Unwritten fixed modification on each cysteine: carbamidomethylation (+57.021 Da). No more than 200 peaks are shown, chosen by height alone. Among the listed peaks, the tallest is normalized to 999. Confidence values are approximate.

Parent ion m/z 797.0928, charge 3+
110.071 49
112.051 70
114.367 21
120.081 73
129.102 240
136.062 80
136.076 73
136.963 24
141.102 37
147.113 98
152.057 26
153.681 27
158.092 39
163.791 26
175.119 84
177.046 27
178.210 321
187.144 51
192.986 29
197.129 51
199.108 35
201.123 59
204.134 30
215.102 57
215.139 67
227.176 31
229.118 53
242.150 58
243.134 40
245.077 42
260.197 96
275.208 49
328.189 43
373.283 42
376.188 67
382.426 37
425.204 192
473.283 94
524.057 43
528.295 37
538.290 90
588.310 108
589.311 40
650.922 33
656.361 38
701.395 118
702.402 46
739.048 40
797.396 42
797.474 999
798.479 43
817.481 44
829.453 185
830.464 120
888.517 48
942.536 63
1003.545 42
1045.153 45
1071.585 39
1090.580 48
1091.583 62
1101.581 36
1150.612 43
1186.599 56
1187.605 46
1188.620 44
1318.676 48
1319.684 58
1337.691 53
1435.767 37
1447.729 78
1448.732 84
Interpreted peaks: nothing assigned
Possible sequences: no reliable match

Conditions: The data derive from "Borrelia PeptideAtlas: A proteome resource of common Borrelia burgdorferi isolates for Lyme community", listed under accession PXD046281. The sample was prepared from Borreliella burgdorferi. Recorded for this sample: run type: fraction series; strain: B31-5A4; extract: total proteome, high pH reversed-phase fractionation; fraction: fraction 3.